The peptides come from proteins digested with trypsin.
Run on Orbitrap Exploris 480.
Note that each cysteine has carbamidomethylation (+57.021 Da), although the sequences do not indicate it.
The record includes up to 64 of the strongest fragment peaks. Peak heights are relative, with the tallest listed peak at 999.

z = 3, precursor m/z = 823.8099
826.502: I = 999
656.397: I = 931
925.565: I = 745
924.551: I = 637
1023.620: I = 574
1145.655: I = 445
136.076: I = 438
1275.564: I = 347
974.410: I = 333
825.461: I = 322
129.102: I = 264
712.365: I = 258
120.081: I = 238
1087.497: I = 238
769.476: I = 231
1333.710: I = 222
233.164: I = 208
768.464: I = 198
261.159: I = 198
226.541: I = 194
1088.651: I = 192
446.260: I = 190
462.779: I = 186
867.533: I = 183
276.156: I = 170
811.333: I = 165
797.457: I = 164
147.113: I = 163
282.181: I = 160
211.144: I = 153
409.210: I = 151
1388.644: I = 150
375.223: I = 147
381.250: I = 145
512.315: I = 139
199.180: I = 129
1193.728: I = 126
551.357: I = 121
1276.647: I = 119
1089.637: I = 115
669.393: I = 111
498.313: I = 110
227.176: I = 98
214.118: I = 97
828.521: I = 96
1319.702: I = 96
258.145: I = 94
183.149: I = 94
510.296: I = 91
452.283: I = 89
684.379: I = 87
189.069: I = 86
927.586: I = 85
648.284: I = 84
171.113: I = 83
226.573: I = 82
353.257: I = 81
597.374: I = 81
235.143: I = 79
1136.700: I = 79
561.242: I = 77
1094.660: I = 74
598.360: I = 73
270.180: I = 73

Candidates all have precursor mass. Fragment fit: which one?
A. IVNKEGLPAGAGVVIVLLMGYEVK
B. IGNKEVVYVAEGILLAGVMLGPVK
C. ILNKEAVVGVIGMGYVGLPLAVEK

Final answer: C, ILNKEAVVGVIGMGYVGLPLAVEK. How many b and y ions does each candidate match? 2 for A, 2 for B and 22 for C.

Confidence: almost certain
Annotated peaks: 129.102: y1-H2O; 136.076: imm Y; 147.113: y1; 171.113: internal AV; 183.149: internal LP-CO; 189.069: internal GM; 199.180: a2; 211.144: internal LP; 227.176: b2; 258.145: y2-H2O; 270.180: internal AVV; 276.156: y2; 282.181: internal PLA; 375.223: y3; 381.250: internal GLPL; 446.260: y4; 452.283: b4-NH3; 462.779: b9++; 510.296: internal PLAVE; 512.315: b10++; 597.374: b12++; 598.360: b5; 656.397: y6; 669.393: b6; 768.464: b7; 769.476: y7; 826.502: y8; 867.533: b8; 924.551: b9; 925.565: y9; 1023.620: b10; 1136.700: b11; 1145.655: y11; 1193.728: b12; 1333.710: y13